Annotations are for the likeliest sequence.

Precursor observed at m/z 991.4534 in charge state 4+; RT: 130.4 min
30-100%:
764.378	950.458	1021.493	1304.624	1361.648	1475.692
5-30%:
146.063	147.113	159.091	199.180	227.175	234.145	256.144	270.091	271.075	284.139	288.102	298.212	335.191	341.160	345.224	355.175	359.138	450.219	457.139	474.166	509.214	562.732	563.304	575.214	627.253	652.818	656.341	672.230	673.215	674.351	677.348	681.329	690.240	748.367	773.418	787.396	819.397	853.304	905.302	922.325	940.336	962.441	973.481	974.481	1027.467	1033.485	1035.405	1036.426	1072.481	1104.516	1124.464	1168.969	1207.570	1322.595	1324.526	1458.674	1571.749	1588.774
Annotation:
147.113	y(1) +K
234.145	y(2) +S
335.191	y(3) +T
450.219	y(4) +D
563.304	y(5) +I
677.348	y(6) +N
764.378	y(7) +S
950.458	y(8) +W
1021.493	y(9) +A
1207.570	y(10) +W
1304.624	y(11) +P
652.818	y(11)++
1361.648	y(12) +G
681.329	y(12)++
1475.692	y(13) +N
1588.774	y(14) +I
288.102	b(2) +[Acetyl]-MN
359.138	b(3) +A
474.166	b(4) +D
575.214	b(5) +T
690.240	b(6) +D
853.304	b(7) +Y
940.336	b(8) +S
1124.464	b(10) +IA
1324.526	b(12) +EA
1458.674	y(13)-NH3
1571.749	y(14)-NH3
270.091	b(2)-H2O
271.075	b(2)-NH3
457.139	b(4)-NH3
672.230	b(6)-H2O
673.215	b(6)-NH3
922.325	b(8)-H2O
1035.405	b(9)-H2O
146.063	a(1)
256.144	internal PW-CO
284.139	internal PW
341.160	internal GPW
355.175	internal PWA
159.091	Imm-W
Best candidate: [Acetyl]-MNADTDYSIAEAAFNKGETAMTINGPWAWSNIDTSK, 99%
Molecular formula: C172H256N44O60S2
Theoretical neutral mass: 3961.7775 Da
Termini: one end was not made by the enzyme
Residues the ladder does not order: M1-N2, I9-A10, E11-A12, A13-T22

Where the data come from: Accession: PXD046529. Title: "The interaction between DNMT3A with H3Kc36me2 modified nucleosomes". Sample from Homo sapiens. Conditions of this sample: material: recombinant DNMT3A1 (1-427) in complex with H3Kc36me2 nucleosomes; treatment: EDC/sulfo-NHS cross-linking; extract: gel bands above DNMT3A1 1-427, tryptic digest. Enzymatic digestion was performed using trypsin. Spectrometer: Orbitrap Fusion Lumos.